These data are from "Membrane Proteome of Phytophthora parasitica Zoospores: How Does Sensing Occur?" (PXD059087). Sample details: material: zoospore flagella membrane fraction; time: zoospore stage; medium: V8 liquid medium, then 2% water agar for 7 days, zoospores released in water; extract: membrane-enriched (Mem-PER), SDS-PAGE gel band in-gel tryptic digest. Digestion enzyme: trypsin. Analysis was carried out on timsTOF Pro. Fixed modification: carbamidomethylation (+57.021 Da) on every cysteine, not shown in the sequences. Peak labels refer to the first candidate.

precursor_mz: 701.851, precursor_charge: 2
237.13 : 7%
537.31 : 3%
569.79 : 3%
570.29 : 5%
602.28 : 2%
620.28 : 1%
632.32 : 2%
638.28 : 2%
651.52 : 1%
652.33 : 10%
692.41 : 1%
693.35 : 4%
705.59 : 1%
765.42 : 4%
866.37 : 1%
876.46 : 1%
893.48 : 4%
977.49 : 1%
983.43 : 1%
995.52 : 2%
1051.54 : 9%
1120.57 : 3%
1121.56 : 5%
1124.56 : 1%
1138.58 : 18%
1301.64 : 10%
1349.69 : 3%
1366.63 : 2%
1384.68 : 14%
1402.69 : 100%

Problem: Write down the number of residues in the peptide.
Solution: The peptide is 12 residues long.

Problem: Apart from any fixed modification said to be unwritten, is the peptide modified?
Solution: No, none to report.

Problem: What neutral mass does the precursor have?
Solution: 1401.687 Da, the result of (m/z minus 1.00728) times 2.

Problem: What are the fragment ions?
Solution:
- y4, 537.31
- y10 2+, 569.79
- b11-NH3 2+, 620.28
- b6, 638.28
- y5, 652.33
- precursor-NH3 2+, 693.35
- y6, 765.42
- b8, 866.37
- y7-NH3, 876.46
- y7, 893.48
- y8-NH3, 977.49
- y9, 1051.54
- y10-H2O, 1120.57
- y10-NH3, 1121.56
- y10, 1138.58
- y11, 1301.64
- precursor, 1402.69

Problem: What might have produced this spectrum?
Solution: TYSGTQIDFDKK
ID confidence: 0.99

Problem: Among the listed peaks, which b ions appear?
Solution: b6 and b8.

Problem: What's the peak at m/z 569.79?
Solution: m/z 569.79, ion y10 2+, the last 10 residues (SGTQIDFDKK), charge 2+.

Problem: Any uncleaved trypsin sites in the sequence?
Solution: Missed after K11; count 1.